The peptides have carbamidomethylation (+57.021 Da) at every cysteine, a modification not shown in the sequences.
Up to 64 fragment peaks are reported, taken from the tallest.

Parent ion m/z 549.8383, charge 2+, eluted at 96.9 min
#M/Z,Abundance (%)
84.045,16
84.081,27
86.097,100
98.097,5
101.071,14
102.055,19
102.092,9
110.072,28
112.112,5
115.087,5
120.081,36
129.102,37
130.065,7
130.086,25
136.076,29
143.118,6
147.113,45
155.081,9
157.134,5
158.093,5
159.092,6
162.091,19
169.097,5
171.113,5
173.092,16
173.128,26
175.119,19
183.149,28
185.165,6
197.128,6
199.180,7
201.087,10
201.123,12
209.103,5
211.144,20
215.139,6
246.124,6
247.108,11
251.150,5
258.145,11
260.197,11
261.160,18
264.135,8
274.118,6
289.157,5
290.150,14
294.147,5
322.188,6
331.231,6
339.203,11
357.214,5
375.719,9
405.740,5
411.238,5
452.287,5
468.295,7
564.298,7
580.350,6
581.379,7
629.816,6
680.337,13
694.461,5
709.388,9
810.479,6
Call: QYLLLHALK
Reliability: 99%
PTMs: none
Elemental formula: C53H87N13O12
Calculated monoisotopic mass: 1097.6597 Da
Precursor error: +2.1 ppm
Bond coverage: 6 of 8
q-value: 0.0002
Taxon: Caenorhabditis elegans
Observed mass: 1097.662 Da
Peak labels:
84.05: immonium Q-NH3
84.08: immonium K-NH3
86.10: immonium L/I
101.07: a1
110.07: immonium H
129.10: y1-H2O
130.09: y1-NH3
136.08: immonium Y
147.11: y1
260.20: y2
264.14: a2
274.12: b2-H2O
322.19: int LHA
331.23: y3
375.72: b6-H2O++
411.24: b7-H2O++
468.30: y4
581.38: y5
694.46: y6

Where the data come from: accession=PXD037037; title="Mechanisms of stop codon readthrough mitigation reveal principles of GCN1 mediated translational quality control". The study covers Caenorhabditis elegans and Homo sapiens. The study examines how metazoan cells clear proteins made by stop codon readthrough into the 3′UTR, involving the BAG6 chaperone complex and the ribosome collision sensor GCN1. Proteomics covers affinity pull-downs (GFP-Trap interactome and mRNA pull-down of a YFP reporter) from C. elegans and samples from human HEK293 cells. Enzyme used for proteolysis: trypsin. Mass spectrometer Q Exactive HF, fragmentation HCD.